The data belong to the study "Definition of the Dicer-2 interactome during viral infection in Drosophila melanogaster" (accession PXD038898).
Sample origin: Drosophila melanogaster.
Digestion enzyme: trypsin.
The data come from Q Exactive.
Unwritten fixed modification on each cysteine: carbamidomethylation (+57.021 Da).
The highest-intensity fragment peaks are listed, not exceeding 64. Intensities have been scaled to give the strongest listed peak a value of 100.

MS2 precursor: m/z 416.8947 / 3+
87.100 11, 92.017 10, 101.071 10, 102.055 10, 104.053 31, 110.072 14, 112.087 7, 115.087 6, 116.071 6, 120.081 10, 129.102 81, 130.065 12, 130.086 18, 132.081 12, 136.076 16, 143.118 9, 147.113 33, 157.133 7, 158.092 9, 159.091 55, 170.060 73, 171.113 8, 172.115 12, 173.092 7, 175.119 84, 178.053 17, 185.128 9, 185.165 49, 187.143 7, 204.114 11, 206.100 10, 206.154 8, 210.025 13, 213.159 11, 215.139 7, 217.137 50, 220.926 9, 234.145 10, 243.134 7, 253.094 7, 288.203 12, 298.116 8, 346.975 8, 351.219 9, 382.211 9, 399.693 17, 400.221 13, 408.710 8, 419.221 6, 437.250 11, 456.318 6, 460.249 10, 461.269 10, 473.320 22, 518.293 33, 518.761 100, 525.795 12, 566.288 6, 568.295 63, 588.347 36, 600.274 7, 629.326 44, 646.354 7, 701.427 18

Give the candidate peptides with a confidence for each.
IVAERNEVYR
Match confidence: 0.99

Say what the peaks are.
E immonium: 102.06
R-NH3 immonium: 112.09
Y immonium: 136.08
y1-NH3: 158.09
y1: 175.12
a2: 185.17
b2: 213.16
y3: 437.25
y8++: 518.76
y4: 566.29
y9++: 568.30

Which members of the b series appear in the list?
b2.

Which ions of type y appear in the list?
y1, y3, y4, y8 and y9.

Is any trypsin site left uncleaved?
n = 1; after R5.

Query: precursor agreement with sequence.
Calculated m/z 416.8947 implies an error of 0.0 ppm.